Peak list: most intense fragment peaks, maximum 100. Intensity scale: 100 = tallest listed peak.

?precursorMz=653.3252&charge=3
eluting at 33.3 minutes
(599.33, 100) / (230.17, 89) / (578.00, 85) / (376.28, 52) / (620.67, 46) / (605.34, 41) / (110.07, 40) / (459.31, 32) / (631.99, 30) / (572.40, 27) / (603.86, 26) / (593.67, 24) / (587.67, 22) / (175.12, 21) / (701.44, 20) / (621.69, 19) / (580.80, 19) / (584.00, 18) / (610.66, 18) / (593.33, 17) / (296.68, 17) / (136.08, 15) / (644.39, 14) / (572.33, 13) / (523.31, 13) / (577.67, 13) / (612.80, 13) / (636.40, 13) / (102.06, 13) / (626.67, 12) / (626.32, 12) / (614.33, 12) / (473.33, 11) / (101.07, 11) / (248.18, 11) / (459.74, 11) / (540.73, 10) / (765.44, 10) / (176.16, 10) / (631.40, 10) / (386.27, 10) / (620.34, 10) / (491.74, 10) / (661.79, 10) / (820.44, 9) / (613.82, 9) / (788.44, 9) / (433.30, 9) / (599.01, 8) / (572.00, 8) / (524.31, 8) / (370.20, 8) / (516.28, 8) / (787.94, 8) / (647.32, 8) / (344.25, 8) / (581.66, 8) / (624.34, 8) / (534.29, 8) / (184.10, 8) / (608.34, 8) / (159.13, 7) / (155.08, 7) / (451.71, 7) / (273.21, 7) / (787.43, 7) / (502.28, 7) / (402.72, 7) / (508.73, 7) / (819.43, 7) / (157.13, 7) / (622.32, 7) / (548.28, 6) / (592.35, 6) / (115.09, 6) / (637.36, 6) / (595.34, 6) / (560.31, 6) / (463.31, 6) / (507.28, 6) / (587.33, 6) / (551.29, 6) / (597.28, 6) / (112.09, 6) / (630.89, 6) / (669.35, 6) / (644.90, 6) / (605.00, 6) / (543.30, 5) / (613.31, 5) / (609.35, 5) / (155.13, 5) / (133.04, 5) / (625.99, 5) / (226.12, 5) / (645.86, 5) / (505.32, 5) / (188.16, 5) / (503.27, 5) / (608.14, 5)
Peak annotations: immonium E 102.06; immonium H 110.07; immonium R-NH3 112.09; cleaved tag 230.17; b3-H3PO4 2+ 296.68; b4-H3PO4 2+ 370.20; y1 376.28; b1 386.27; y2-CH4SO 459.31; b6-H3PO4 2+ 491.74; b2-H2O 505.32; y2 523.31; b6 2+ 540.73; b7-H3PO4 2+ 548.28; b3-H3PO4 592.35; b7 2+ 597.28; b8-H3PO4 2+ 612.80; precursor-H3PO4 3+ 620.67; precursor-CH4SO 3+ 631.99; y3 636.40; precursor-H2O 3+ 647.32; b8 2+ 661.79; b9-H3PO4 2+ 669.35; y4-CH4SO 701.44; y4 765.44
Call: [TMT6plex]-RHS[Phospho]M[Oxidation]ENLELM[Oxidation]K[TMT6plex]
ID confidence: 99%
Modified residues: a TMT 6/10/11-plex tag on the N-terminus, phosphorylation on S3, oxidation on M4, oxidation on M10 and a TMT 6/10/11-plex tag on K11
Calculated monoisotopic mass: 1956.9568 Da
Precursor error: -1.6 ppm
Backbone bonds with an ion: 6 of 10
Neutral mass: 1956.954 Da

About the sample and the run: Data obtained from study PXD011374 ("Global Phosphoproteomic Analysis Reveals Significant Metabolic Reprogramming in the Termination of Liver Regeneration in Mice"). The sample was sourced from Mus musculus. Sample conditions: material: liver; extract: phosphopeptides (IMAC enrichment). The digest was prepared with trypsin. The mass spectrometer used was Q Exactive Plus, with HCD as the fragmentation method.